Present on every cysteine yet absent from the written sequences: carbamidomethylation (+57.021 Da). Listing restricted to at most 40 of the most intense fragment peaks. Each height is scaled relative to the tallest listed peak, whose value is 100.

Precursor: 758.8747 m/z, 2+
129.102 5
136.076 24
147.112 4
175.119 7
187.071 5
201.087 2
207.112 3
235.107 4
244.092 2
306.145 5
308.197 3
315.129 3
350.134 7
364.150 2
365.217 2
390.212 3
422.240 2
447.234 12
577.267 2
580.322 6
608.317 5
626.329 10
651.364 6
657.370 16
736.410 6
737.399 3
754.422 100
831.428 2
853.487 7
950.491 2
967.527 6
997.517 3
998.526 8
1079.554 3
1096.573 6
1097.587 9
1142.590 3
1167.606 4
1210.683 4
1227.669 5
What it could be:
1. GEYAENVPPIGGWK (99%)
Theoretical neutral mass: 1515.7358 Da | Mass error: -0.6 ppm | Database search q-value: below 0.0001 | Protein: SCP domain-containing protein (g.37231, A0A1B6GU91) | Location: 319-332 | Observed mass: 1515.735 Da | Residues the ladder does not order: G1-E2, P9-I10, G12-W13
Peak annotations: y1-H2O at 129.102, imm. Y at 136.076, y1 at 147.112, b2 at 187.071, int AE at 201.087, int YA-CO at 207.112, int YA at 235.107, int EN at 244.092, int PPI at 308.197, int AEN at 315.129, b3 at 350.134, int EYA at 364.150, int PPIG at 365.217, y3 at 390.212, int PPIGG at 422.240, y4 at 447.234, int PPIGGW at 608.317, y6 at 657.370, y7-NH3 at 737.399, y7 at 754.422, y8 at 853.487, y9 at 967.527, y10-NH3 at 1079.554, y10 at 1096.573, y11 at 1167.606

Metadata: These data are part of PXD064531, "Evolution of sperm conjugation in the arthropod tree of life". Sample details: organism: Cuerna striata; material: spermatostyles (pooled from several males); extract: SDS-PAGE gel slice, in-gel tryptic digest; fraction: gel slice 3. Proteolytic enzyme: trypsin. Spectrometer: Orbitrap Fusion Lumos.